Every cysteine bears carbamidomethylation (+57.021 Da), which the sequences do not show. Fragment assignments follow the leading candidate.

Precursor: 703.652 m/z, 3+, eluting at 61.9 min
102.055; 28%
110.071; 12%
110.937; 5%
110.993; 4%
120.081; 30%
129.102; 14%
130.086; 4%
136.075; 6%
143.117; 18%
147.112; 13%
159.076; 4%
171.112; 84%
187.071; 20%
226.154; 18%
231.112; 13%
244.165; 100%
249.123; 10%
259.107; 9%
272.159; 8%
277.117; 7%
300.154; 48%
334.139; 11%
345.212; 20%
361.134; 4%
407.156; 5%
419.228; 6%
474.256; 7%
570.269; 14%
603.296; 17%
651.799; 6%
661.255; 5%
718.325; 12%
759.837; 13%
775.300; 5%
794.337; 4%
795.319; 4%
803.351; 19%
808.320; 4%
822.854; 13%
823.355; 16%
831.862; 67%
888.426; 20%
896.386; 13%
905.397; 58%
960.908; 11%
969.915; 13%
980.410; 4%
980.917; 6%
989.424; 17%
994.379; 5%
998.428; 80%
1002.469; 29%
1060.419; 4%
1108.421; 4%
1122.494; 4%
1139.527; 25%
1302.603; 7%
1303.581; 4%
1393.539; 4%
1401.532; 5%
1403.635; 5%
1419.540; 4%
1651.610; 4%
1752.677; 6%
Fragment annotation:
* 147.112 = y(1) +K
* 244.165 = y(2) +P
* 345.212 = y(3) +T
* 474.256 = y(4) +E
* 603.296 = y(5) +E
* 718.325 = y(6) +D
* 888.426 = y(8) +GL
* 1002.469 = y(9) +N
* 1139.527 = y(10) +H
* 570.269 = y(10)(2+)
* 651.799 = y(11)(2+) +Y
* 1403.635 = y(12) +T
* 759.837 = y(13)(2+) +D
* 803.351 = y(14)(2+) +S
* 831.862 = y(15)(2+) +G
* 905.397 = y(16)(2+) +F
* 969.915 = y(17)(2+) +E
* 998.428 = y(18)(2+) +G
* 171.112 = b(2) +IG
* 300.154 = b(3) +E
* 129.102 = y(1)-H2O
* 130.086 = y(1)-NH3
* 226.154 = y(2)-H2O
* 1122.494 = y(10)-NH3
* 822.854 = y(15)-H2O(2+)
* 823.355 = y(15)-NH3(2+)
* 896.386 = y(16)-H2O(2+)
* 960.908 = y(17)-H2O(2+)
* 989.424 = y(18)-H2O(2+)
* 143.117 = a(2)
* 272.159 = a(3)
* 159.076 = int GE-CO
* 187.071 = int GE
* 249.123 = int EF-CO
* 259.107 = int EF-H2O
* 277.117 = int EF
* 334.139 = int GEF
* 361.134 = int GSDT
* 407.156 = int FGSD
* 102.055 = Imm-E
* 110.071 = Imm-H
* 120.081 = Imm-F
* 136.075 = Imm-Y
ID: IGEFGSDTYHNGLDEETPK
Reliability: confident
PTMs: none; Calculated monoisotopic mass: 2107.9334 Da; Protein: protein-histidine N-methyltransferase (Mp_7g19620, A0AAF6C1H8); Location: 605-623

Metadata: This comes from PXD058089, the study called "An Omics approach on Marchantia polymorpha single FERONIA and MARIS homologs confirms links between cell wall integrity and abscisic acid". organism=Marchantia polymorpha. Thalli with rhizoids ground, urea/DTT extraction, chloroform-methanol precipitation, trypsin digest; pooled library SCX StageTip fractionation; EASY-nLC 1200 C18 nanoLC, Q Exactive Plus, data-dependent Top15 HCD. Sample conditions: run type: fraction series; material: thallus with rhizoids; pooled conditions: Tak-1, Tak-2, Mpfer-1, Mpmri-1; extract: strong cation exchange fractionation; fraction: SCX fraction 7. Proteins were digested with trypsin. Mass spectrometer Q Exactive Plus, fragmentation HCD.